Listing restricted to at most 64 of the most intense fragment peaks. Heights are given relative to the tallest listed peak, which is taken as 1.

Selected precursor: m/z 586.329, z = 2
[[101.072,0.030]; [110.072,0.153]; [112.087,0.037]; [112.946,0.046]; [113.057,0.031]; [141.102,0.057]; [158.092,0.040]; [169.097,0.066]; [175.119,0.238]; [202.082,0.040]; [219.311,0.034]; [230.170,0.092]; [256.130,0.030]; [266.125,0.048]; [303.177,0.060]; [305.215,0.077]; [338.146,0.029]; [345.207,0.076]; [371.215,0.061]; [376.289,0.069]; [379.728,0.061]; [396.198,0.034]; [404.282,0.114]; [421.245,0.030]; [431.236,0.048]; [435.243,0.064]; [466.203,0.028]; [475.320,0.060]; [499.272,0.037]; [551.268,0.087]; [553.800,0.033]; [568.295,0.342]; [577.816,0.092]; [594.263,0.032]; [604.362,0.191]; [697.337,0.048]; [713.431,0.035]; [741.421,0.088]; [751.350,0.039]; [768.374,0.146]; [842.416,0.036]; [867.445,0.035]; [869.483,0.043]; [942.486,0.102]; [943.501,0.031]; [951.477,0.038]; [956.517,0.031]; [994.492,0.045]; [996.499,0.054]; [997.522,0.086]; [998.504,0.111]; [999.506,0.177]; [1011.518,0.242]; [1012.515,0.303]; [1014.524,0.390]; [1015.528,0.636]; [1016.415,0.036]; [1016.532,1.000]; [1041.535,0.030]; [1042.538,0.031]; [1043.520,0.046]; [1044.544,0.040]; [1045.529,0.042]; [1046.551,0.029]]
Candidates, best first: {"(tmtpro)-VAEHQQR": "99%"}
Molecular formula: C43[13C]7H83N15[15N]2O15
Bond coverage: 6 of 6
Annotated peaks: y(1) at 175.119 | y(2) at 303.177 | y(3) at 431.236 | y(4) at 568.295 | y(5) at 697.337 | y(6) at 768.374 | b(1) at 404.282 | b(2) at 475.320 | b(3) at 604.362 | b(4) at 741.421 | b(4)++ at 371.215 | b(5) at 869.483 | b(5)++ at 435.243 | b(6)++ at 499.272 | y(1)-NH3 at 158.092 | y(4)-NH3 at 551.268 | y(6)-NH3 at 751.350 | a(1) at 376.289 | a(4) at 713.431 | prec-NH3++ at 577.816 | int(AEH) at 338.146 | int(AEHQ) at 466.203 | immonium Q at 101.072 | immonium H at 110.072 | immonium R-NH3 at 112.087 | cleaved tag at 305.215

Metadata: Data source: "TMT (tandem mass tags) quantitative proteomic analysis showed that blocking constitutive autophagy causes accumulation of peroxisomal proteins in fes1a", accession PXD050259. The origin of the sample is Arabidopsis thaliana. Conditions of this sample: material: seedlings; medium: MS solid medium. Enzyme used for proteolysis: trypsin. Run on Q Exactive HF, fragmented with HCD.